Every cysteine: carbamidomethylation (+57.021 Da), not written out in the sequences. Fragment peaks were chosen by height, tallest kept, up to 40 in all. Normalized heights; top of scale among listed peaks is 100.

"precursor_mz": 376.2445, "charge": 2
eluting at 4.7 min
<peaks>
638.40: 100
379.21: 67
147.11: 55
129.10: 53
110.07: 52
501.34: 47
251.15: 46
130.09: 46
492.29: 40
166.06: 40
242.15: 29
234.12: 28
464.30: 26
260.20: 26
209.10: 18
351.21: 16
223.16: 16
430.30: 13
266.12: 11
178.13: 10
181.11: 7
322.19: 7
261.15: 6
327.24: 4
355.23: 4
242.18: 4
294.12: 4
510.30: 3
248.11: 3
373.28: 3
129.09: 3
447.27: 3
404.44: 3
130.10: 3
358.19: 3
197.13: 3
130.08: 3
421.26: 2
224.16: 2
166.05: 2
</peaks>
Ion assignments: 147.11 -> y1 +K, 260.20 -> y2 +L, 373.28 -> y3 +L, 430.30 -> y4 +G, 501.34 -> y5 +A, 638.40 -> y6 +H, 251.15 -> b2 +IH, 322.19 -> b3 +A, 379.21 -> b4 +G, 492.29 -> b5 +L, 129.10 -> y1-18, 130.09 -> y1-17, 223.16 -> a2, 351.21 -> a4, 464.30 -> a5, 181.11 -> internal HA-28, 209.10 -> internal HA, 242.15 -> internal AGL, 266.12 -> internal HAG, 355.23 -> internal AGLL, 110.07 -> imm H, 130.10 -> y1-18 M+1
Peptide matches:
1. IHAGLLK [0.99]
PTMs: none
Molecular formula: C35H62N10O8
Calculated monoisotopic mass: 750.4752 Da
Explained intensity: 85%

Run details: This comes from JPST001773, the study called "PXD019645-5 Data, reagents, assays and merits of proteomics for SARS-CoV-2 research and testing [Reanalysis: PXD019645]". Digestion protease: trypsin. Measured on Orbitrap Fusion Lumos.